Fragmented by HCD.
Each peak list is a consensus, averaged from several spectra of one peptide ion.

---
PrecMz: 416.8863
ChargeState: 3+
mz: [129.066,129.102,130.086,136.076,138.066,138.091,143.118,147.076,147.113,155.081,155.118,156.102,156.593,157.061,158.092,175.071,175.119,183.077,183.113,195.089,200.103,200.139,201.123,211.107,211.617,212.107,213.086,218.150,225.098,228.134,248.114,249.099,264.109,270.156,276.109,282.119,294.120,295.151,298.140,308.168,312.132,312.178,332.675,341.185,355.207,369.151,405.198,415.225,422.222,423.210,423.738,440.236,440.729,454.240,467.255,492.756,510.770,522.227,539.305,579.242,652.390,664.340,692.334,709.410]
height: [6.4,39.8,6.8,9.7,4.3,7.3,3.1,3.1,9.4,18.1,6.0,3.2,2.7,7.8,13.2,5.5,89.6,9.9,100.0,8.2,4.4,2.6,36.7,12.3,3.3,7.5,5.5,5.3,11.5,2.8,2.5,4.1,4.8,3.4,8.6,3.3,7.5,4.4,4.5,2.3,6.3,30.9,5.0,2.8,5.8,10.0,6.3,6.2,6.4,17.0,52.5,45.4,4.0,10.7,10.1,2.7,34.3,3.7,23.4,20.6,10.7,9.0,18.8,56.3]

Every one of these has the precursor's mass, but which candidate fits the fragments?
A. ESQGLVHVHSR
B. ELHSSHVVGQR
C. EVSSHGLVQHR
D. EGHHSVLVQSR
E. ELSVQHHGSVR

Candidate C: EVSSHGLVQHR. Matched b and y ions by option: 2 for A, 1 for B, 12 for C, 1 for D and 2 for E.

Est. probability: 0.99
Peak annotations:
| m/z | ion |
|---|---|
| 175.119 | y1 |
| 709.410 | y6 |
| 423.738 | y7²⁺ |
| 440.236 | y3 |
| 201.123 | a2 |
| 510.770 | y9²⁺ |
| 312.178 | y2 |
| 539.305 | y4 |
| 692.334 | b7-H2O |
| 423.210 | y3-NH3 |
| 158.092 | y1-NH3 |
| 211.107 | b2-H2O |
| 225.098 | int SH |
| 652.390 | y5 |
| 467.255 | y8²⁺ |
| 369.151 | int SSHG |
| 195.089 | int HG |
| 157.061 | int SS-H2O |
| 294.120 | int SSH-H2O |
| 212.107 | y3-NH3²⁺ |
| 422.222 | y3-H2O |
| 312.132 | int SSH |
| 415.225 | y7-NH3²⁺ |
| 355.207 | y6²⁺ |
| 175.071 | int SS |
| 264.109 | int SHG-H2O |
| 298.140 | b3-H2O |
| 295.151 | y2-NH3 |
| 522.227 | b5-H2O |
| 270.156 | y4²⁺ |
| 282.119 | int SHG |
| 147.076 | int SS-CO |
| 228.134 | int VQ |
| 156.593 | y2²⁺ |
| 200.139 | int VQ-CO |
| 308.168 | int HGL |